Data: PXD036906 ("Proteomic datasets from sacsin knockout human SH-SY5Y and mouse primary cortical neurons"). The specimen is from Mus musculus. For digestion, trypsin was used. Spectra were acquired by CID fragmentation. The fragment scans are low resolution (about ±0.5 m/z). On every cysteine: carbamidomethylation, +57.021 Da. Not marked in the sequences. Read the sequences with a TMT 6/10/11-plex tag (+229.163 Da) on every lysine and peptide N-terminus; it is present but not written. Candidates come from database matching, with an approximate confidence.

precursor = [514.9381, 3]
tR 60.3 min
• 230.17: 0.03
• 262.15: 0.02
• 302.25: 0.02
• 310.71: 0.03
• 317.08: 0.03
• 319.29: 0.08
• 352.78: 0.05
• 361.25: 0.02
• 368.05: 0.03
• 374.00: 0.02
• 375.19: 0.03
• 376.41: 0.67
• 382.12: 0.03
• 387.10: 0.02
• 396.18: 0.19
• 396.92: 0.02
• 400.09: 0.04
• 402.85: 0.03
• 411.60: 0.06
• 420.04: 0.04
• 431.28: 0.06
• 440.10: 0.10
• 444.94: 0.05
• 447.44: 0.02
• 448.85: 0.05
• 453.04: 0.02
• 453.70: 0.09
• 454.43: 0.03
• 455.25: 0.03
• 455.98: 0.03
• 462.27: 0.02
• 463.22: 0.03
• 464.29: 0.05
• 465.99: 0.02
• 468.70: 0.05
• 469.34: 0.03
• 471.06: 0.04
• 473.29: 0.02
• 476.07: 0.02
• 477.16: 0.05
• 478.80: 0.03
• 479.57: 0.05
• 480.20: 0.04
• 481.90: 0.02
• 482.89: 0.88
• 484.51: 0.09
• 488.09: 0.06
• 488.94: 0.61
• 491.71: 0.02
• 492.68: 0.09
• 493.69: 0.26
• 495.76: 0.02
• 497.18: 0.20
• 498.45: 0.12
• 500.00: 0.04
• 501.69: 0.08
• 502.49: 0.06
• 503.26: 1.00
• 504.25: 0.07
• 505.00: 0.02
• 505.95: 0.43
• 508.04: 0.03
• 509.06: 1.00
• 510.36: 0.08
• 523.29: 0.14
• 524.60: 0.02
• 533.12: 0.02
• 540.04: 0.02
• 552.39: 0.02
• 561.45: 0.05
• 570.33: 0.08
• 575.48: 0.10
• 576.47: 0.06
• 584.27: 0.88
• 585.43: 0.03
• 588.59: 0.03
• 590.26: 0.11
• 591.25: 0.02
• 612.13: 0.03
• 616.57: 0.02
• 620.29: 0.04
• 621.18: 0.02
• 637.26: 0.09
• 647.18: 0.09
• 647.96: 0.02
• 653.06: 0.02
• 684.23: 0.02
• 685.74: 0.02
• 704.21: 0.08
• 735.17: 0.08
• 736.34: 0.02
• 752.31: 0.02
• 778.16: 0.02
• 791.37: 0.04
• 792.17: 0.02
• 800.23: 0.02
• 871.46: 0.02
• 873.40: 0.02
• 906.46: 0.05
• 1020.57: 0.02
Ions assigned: y1+ +K (376.41), y2+ +F (523.29), y3+ +N (637.26), y3++ (319.29), b1+ +S (317.08), b3+ +CL (590.26), b4+ +G (647.18), b5+ +G (704.21), b6+ +S (791.37), b6++ (396.18), b7+ +D (906.46), b7++ (453.70), b9++ +NF (584.27), b9-H2O++ (575.48), y6-NH3++ or y6-H2O++ (440.10), p-H2O+++ (509.06), b3+ isotope (591.25), b6+ isotope (792.17)
First choice: SCLGGSDNFK, confident, 99%
Formula: C60[13C]8H109N15[15N]2O21S; Calculated monoisotopic mass: 1541.7914 Da; Error: +0.7 ppm; Cleavages seen: 8 of 9; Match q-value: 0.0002; Protein match: Prostaglandin E synthase 3 (Ptges3, Q9R0Q7); Location: 39-48; Organism: Mus musculus; Neutral mass: 1541.792 Da; Residues the ladder does not order: C2-L3